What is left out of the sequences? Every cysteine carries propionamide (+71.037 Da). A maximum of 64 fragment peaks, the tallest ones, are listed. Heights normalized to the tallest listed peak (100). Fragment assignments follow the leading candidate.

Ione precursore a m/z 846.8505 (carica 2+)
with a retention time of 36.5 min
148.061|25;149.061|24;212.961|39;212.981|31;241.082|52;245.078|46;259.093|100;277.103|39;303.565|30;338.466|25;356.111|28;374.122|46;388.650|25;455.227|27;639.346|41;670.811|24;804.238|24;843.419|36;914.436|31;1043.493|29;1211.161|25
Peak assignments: 148.06 is y1+, 245.08 is internal ED, 259.09 is y2-H2O+, 277.10 is y2+, 356.11 is internal EED-H2O, 374.12 is internal EED, 455.23 is b5+, 639.35 is b7+, 914.44 is b10+, 1043.49 is b11+
Suggested sequence: APGTQALGM[Oxidation]AEEDEEE (prob. 0.90)
Modified residues: oxidation on M9; Calculated mass: 1691.6832 Da; Precursor mass error: +1.9 ppm; Backbone bonds with an ion: 6 of 15; Protein match: Metaxin-1 (MTX1, Q2TBS1); Location: 302-317; Organism: Bos taurus; Measured neutral mass: 1691.686 Da; Residues the ladder does not order: A1-Q5, A6-L7, G8-A10, E12-E14

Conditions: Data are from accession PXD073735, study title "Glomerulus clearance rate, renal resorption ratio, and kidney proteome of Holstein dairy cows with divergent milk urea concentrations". Sample source (organism): Bos taurus. Recorded for this sample: strain: German Holstein; material: kidney cortex and medulla; medium: total mixed ration, 15% crude protein. The peptides result from digestion with trypsin. The spectra were recorded on Q Exactive HF.